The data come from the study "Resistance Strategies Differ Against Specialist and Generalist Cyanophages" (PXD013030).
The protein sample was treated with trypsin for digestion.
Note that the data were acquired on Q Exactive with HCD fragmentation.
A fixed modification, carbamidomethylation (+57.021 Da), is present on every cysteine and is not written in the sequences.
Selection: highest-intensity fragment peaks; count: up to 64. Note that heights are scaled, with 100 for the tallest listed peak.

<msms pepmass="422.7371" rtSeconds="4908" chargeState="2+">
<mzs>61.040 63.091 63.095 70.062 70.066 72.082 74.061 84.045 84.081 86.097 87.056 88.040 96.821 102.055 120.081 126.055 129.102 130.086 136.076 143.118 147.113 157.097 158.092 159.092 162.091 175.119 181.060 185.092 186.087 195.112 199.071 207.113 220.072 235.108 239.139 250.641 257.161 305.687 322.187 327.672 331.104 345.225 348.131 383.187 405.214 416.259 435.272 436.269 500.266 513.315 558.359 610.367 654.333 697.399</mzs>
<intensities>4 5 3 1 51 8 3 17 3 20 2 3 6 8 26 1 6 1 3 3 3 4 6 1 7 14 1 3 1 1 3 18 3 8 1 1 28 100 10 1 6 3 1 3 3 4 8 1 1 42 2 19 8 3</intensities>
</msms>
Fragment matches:
175.119,y1 +R
345.225,y3 +AV
416.259,y4 +A
513.315,y5 +P
257.161,y5^2+
610.367,y6 +P
305.687,y6^2+
697.399,y7 +S
235.108,b2 +FS
158.092,y1-17
207.113,a2
157.097,internal-SP-28
185.092,internal-SP
195.112,internal-PP
70.066,Imm-P
72.082,Imm-V
120.081,Imm-F
ID: FSPPAAVR
Posterior probability: 99%
Modified residues: none | Share of listed intensity explained: 68% | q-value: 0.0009 | Observed mass: 843.460 Da | Residues whose order the peaks leave open: A6-V7